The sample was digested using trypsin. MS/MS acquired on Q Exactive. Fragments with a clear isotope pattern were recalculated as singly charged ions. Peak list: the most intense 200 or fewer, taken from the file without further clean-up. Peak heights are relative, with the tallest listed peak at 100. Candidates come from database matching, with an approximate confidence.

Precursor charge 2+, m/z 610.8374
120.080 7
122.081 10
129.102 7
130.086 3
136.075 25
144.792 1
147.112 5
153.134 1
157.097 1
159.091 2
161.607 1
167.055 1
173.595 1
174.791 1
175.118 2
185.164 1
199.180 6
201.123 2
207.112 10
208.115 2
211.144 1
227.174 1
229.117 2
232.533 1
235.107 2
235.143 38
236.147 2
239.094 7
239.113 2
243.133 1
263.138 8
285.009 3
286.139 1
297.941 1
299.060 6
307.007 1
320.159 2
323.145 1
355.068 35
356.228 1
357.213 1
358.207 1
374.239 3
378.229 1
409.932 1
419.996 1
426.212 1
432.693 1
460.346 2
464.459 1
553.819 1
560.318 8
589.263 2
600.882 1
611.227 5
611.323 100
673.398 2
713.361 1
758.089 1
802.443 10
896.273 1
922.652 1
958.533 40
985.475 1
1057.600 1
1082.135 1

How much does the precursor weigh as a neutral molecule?
Computed: 1219.660 Da. Method: (m/z − 1.00728) × 2.

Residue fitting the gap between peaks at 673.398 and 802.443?
The separation is 129.045, consistent with glutamate (E) at residue mass 129.043.

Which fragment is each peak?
[(147.112, "y1"), (374.239, "y3"), (560.318, "y4"), (673.398, "y5"), (802.443, "y6"), (958.533, "y8"), (1057.600, "y9"), (263.138, "b2"), (320.159, "b3"), (129.102, "y1-H2O"), (130.086, "y1-NH3"), (356.228, "y3-H2O"), (357.213, "y3-NH3"), (235.143, "a2"), (157.097, "VG internal"), (201.123, "VE-CO internal"), (229.117, "VE internal"), (243.133, "EL internal"), (286.139, "GVE internal"), (136.075, "Imm-Y"), (159.091, "Imm-W"), (236.147, "a2 M+1")]

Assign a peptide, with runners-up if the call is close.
{"YVGVELWQVK": "99%"}

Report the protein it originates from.
Calreticulin-1 (CRT1, O04151), residues 317 to 326; it is shared, with other genes numbering 7.

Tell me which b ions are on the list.
b2 and b3.

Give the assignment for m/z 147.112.
The ion y1 gives the peak at m/z 147.112; it corresponds to the last residue (K), charge 1+.